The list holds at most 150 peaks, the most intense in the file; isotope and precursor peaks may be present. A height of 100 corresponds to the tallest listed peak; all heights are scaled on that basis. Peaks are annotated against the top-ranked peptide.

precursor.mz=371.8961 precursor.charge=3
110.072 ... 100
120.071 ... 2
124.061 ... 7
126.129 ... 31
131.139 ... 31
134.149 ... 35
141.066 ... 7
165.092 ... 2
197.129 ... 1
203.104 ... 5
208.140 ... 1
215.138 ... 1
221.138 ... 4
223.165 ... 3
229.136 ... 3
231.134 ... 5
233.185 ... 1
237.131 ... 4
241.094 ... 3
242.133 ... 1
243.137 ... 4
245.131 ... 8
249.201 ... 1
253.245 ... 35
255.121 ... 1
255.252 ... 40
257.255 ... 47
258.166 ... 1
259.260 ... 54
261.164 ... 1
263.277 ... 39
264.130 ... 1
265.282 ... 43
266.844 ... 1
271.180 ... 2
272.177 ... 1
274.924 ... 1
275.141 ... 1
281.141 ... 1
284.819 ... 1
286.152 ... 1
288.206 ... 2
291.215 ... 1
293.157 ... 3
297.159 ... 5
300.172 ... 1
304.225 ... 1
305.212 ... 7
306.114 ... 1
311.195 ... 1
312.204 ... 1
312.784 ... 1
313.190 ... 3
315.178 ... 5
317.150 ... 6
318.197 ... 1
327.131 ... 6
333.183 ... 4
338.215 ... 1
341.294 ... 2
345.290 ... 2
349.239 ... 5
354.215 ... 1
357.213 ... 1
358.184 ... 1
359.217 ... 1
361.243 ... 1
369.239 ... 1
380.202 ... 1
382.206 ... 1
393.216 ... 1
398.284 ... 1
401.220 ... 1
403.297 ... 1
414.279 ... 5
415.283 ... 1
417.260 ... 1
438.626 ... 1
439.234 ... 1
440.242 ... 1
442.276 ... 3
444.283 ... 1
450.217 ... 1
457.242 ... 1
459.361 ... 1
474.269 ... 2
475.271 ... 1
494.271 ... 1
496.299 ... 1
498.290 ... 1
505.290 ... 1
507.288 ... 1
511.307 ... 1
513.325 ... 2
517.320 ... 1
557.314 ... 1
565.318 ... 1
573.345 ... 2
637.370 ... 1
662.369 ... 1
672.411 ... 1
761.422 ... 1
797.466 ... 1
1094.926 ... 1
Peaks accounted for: 288.206 is y2 | 474.269 is y4 | 573.345 is y5 | 672.411 is y6 | 442.276 is b1 | 271.180 is y2-NH3 | 457.242 is y4-NH3 | 414.279 is a1 | 110.072 is imm(H) | 305.212 is intact tag | 126.129 is reporter ion | 131.139 is reporter ion | 134.149 is reporter ion | 415.283 is a1 13C | 475.271 is y4 13C
Candidate: [TMTpro]-HVVGEIR
Estimated confidence: 90%
Modified residues: a TMTpro tag on the N-terminus
Chemical formula: C43[13C]7H85N13[15N]2O13
Cleavages seen: 4 of 6
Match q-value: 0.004
Stretches of unproven order: G4-E5, I6-R7

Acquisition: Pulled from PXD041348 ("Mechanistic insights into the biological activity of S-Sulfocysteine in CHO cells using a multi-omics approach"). Sampled organism(s): Cricetulus griseus. Recorded for this sample: run type: fraction series; strain: CHO-K1 GS; material: cells; extract: tryptic peptides, high pH reversed-phase fraction; fraction: fraction 2. The digestion used trypsin. Acquisition instrument: timsTOF Pro.